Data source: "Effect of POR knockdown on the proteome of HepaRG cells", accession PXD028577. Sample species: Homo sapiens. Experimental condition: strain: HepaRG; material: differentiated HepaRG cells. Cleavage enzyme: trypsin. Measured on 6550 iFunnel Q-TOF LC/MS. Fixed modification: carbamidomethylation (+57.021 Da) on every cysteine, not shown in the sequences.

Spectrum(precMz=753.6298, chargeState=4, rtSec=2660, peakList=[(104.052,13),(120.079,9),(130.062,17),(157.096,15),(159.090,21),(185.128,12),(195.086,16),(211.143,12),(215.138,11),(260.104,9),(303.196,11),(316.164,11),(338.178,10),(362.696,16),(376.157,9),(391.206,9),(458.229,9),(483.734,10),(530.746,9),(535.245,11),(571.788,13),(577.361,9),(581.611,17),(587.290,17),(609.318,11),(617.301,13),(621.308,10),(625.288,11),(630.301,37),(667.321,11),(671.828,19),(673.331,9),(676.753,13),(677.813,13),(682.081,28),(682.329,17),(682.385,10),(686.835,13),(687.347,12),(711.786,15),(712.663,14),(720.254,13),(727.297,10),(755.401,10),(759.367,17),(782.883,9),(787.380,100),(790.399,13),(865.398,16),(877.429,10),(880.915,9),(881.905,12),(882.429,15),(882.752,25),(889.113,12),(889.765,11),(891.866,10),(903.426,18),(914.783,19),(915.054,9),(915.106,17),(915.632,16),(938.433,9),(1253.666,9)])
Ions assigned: 120.08 = immonium F; 157.10 = b2; 159.09 = immonium W; 376.16 = y7-NH3^2; 458.23 = y13^3; 577.36 = b6; 587.29 = y17^3; 621.31 = y12-H2O^2; 625.29 = y18^3; 630.30 = y12^2; 686.84 = y13^2; 787.38 = y16^2; 865.40 = y8; 882.43 = y24^3; 914.78 = y25^3
Hits:
- VGLPPLEK(+43.01)FNNWGGSLSLGHPFGATGCR - speculative, 30%
Neutral mass: 3010.490 Da